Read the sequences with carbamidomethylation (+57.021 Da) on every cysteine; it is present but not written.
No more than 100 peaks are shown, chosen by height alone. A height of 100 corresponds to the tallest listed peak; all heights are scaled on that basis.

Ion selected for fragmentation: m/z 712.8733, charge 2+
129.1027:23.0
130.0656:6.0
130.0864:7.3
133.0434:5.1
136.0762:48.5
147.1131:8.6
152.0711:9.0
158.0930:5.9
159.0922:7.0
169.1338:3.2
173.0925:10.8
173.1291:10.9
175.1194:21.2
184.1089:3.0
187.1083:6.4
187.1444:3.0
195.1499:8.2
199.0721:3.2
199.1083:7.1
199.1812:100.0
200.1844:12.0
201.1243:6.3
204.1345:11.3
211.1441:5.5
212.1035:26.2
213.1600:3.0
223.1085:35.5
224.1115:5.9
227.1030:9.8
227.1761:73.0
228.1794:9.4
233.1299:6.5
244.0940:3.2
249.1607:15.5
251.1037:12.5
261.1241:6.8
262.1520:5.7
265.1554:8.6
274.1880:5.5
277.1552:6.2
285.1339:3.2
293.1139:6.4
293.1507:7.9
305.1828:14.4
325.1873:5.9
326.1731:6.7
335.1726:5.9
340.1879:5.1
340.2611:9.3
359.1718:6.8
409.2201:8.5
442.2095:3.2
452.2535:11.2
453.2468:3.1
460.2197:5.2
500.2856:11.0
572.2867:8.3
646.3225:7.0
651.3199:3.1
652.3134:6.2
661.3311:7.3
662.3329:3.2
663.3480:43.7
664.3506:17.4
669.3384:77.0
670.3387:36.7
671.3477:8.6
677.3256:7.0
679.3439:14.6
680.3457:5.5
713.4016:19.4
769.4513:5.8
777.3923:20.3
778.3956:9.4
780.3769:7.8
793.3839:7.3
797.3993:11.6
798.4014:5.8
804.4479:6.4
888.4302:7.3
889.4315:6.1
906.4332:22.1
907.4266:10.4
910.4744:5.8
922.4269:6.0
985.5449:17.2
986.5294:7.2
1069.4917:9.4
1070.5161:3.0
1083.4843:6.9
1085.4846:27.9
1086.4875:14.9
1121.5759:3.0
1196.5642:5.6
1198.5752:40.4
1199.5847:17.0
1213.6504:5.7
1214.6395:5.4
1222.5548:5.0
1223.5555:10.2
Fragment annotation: no assignments
Proposed sequence: no reliable match
Neutral mass: 1423.732 Da

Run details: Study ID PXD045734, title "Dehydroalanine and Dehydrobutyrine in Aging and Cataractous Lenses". Biological source: Homo sapiens. Conditions of this sample: material: lens fiber cells; extract: urea-insoluble fraction. Proteins were subjected to digestion with trypsin. Which instrument and fragmentation? Q Exactive and HCD.